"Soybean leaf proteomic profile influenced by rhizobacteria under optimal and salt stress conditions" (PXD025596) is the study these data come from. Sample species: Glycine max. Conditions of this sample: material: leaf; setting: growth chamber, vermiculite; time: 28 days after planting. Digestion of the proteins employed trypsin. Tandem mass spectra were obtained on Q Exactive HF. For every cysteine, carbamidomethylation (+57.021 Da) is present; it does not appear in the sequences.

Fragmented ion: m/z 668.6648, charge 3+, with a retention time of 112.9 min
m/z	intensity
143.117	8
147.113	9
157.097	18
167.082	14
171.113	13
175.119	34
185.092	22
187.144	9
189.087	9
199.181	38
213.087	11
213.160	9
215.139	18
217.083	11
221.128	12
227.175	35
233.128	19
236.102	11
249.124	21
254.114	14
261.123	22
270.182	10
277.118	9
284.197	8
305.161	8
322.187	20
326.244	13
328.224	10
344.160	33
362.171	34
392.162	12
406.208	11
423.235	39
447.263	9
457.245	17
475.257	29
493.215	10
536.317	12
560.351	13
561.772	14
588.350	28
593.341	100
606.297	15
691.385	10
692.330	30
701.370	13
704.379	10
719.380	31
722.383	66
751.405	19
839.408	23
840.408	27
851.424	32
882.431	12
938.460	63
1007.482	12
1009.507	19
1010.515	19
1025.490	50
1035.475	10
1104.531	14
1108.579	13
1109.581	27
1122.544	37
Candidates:
1. MPYTLLYPSSEEGLTFR, probability 0.99
Modified residues: none | Matched intensity: 75% | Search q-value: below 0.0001 | Neutral mass: 2002.973 Da | Order not fixed by the main ion series: M1-Y3
Fragment annotation: 175.119 = y1; 322.187 = y2; 423.235 = y3; 536.317 = y4; 593.341 = y5; 722.383 = y6; 851.424 = y7; 938.460 = y8; 1025.490 = y9; 1122.544 = y10; 561.772 = y10++; 392.162 = b3; 493.215 = b4; 606.297 = b5; 719.380 = b6; 305.161 = y2-NH3; 406.208 = y3-NH3; 704.379 = y6-H2O; 1007.482 = y9-H2O; 1104.531 = y10-H2O; 701.370 = b6-H2O; 691.385 = a6; 143.117 = GL-CO internal; 157.097 = PS-CO internal; 167.082 = PS-H2O internal; 171.113 = GL internal; 185.092 = PS internal; 187.144 = TL-CO internal; 189.087 = SE-CO internal; 199.181 = LL-CO internal; 215.139 = TL internal; 217.083 = SE internal; 221.128 = TF-CO internal; 227.175 = LL internal; 233.128 = PY-CO internal; 249.124 = TF internal; 261.123 = PY internal; 328.224 = TLL internal; 344.160 = PYT-H2O internal; 362.171 = PYT internal; 475.257 = PYTL internal; 751.405 = PYTLLY internal